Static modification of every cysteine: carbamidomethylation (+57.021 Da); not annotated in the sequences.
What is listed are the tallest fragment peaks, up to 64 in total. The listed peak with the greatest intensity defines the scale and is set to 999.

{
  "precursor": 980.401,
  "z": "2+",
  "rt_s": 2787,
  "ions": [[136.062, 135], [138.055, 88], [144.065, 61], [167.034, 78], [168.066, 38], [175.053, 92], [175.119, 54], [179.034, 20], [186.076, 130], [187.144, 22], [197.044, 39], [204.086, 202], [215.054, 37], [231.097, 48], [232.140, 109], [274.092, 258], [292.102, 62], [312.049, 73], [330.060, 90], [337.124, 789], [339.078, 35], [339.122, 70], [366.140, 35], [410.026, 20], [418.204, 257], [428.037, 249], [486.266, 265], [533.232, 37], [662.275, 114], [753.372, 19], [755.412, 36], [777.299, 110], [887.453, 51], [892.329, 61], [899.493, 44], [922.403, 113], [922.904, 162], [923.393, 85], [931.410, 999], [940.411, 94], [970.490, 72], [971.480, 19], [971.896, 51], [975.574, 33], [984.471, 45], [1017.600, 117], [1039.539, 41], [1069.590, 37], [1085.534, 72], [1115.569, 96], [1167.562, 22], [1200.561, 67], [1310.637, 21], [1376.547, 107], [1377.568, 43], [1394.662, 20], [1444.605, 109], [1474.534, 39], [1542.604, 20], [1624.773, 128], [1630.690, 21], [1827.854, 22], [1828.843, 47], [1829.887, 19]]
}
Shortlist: {"RITDSSVQT(ph)DDEDGEGR": "good, 95%"}
Elemental formula: C72H119N24O38P | Matched intensity: 40% | Cleavages seen: 9 of 16 | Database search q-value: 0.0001
Annotation:
175.12 y1
232.14 y2
418.20 y4
486.27 b4
533.23 y5
662.28 y6
777.30 y7
887.45 b8
892.33 y8
931.41 prec-H3PO4(2+)
970.49 b9-H3PO4
971.90 prec-NH3(2+)
1085.53 b10-H3PO4
1200.56 b11-H3PO4
1376.55 y13-H3PO4
1444.61 b13-H3PO4
1474.53 y13
1542.60 b13
1630.69 b15-H3PO4

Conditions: Species in the dataset: Macaca mulatta and Rattus norvegicus. The sample: material: dorsolateral prefrontal cortex; time: 28.6 years of age; age group: aged; extract: heat-stable fraction, TiO2 phosphopeptide enrichment. Digested with trypsin. Mass spectrometer used: Q Exactive.